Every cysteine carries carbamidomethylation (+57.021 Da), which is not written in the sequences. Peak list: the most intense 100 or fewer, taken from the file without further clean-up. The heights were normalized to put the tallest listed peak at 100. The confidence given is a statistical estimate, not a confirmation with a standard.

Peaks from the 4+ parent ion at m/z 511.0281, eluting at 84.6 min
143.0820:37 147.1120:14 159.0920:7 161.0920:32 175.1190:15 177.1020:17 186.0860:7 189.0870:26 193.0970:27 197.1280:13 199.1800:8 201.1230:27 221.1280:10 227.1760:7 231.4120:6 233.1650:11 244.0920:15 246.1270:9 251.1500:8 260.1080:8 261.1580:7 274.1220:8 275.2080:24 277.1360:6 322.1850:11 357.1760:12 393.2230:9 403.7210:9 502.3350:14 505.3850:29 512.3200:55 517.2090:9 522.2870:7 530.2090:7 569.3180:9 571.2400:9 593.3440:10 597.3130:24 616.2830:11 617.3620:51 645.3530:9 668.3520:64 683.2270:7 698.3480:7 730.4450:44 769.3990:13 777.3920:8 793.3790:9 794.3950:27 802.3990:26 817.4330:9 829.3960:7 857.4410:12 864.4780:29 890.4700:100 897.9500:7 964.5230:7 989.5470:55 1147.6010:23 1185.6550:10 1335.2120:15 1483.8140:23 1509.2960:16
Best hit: STFQAHLAPVVCIDQVKK (secure)
Modifications: only the fixed ones
Chemical formula: C91H149N25O26S
Error: +0.3 ppm
Matched intensity: 36%
Cleavages seen: 10 of 17
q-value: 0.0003
Organism: Rattus norvegicus
Measured neutral mass: 2040.083 Da
Peak assignments: y(1) 147.1120; y(2) 275.2080; y(4) 502.3350; y(5) 617.3620; y(6) 730.4450; y(7) 890.4700; y(8) 989.5470; y(10) 1185.6550; y(15)³⁺ 569.3180; b(2) 189.0870; a(2) 161.0920; internal AHL 322.1850; internal IDQ 357.1760; internal AHLA 393.2230; internal CIDQ 517.2090

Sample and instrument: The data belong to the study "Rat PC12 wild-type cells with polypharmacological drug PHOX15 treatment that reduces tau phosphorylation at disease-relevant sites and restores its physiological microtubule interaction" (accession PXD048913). The specimen is from Rattus norvegicus. Digested with trypsin. Spectra from Q Exactive.